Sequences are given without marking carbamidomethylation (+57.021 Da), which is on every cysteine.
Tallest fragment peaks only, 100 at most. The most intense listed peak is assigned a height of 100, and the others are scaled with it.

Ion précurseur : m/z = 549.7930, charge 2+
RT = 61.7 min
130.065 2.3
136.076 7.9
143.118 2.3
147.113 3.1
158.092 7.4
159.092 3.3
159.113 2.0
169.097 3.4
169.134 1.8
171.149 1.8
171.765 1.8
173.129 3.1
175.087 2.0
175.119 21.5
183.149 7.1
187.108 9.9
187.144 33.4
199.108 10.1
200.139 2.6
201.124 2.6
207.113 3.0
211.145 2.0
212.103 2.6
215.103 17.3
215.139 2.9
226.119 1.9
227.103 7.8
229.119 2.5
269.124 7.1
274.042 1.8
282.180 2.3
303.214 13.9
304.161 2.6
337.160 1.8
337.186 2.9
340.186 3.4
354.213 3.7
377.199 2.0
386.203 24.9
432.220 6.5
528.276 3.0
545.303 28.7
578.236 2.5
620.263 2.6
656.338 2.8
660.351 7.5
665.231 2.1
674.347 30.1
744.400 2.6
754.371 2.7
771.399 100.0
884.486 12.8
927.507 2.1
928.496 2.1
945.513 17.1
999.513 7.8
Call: VDLPELQER (secure)
Chemical formula: C47H79N13O17 | Calculated mass: 1097.5717 Da | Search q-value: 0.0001 | From protein: hydroxyacylglutathione hydrolase (KK1_005352, A0A151U099) | Protein positions: 190-198 | Species: Cajanus cajan | Precursor neutral mass: 1097.571 Da | Stretches of unproven order: none
Matched peaks:
158.092 y1-NH3
175.119 y1
183.149 internal LP-CO
187.108 a2
199.108 internal PE-CO
201.124 internal DL-CO
211.145 internal LP
215.103 b2
227.103 internal PE
229.119 internal DL
304.161 y2
340.186 internal LPE
377.199 y6-H2O^2+
386.203 y6^2+
432.220 y3
528.276 y4-NH3
545.303 y4
656.338 y5-H2O
674.347 y5
754.371 y6-NH3
771.399 y6
884.486 y7
999.513 y8

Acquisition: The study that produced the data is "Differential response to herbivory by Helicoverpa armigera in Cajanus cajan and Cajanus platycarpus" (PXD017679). The biological material was derived from Cajanus cajan. Recorded for this sample: material: leaf. Enzymatic digestion was performed using trypsin. The data come from Q Exactive HF.